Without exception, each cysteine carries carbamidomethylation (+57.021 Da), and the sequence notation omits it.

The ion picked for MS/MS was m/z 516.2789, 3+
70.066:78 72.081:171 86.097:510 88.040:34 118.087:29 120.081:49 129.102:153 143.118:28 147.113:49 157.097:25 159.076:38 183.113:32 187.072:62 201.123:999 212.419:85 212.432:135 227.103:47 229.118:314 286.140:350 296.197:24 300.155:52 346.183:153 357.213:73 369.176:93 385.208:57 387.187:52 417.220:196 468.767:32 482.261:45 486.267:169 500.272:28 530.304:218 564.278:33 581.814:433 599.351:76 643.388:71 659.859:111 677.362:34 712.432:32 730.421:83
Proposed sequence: DLGVPESHILPGNAK
Estimated confidence: 0.99
PTMs: none | Precursor mass error: -0.2 ppm | Bonds covered: 9 of 14 | Protein: Alanine--tRNA ligase (ALA1, J9VWG2) | Position in protein: 216-230 | Taxon: Cryptococcus neoformans
Ion assignments: 201.123 (a2); 86.097 (imm L/I); 581.814 (y11^2+); 286.140 (b3); 229.118 (b2); 72.081 (imm V); 486.267 (y5); 129.102 (y1-18); 659.859 (y13^2+); 70.066 (imm P); 599.351 (y6); 357.213 (a4); 385.208 (b4); 147.113 (y1); 227.103 (internal PE); 482.261 (b5); 677.362 (internal PESHIL); 88.040 (a1); 564.278 (internal PESHI); 468.767 (y9^2+); 712.432 (y7); 157.097 (internal GV)

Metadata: The sample was taken from Cryptococcus neoformans VNI. The sample: strain: clinical isolate 2807 (VNI); material: cytoplasmic protein extract of yeast cells; medium: minimal medium. Protein cleavage by trypsin. For these measurements the instrument was Q Exactive HF.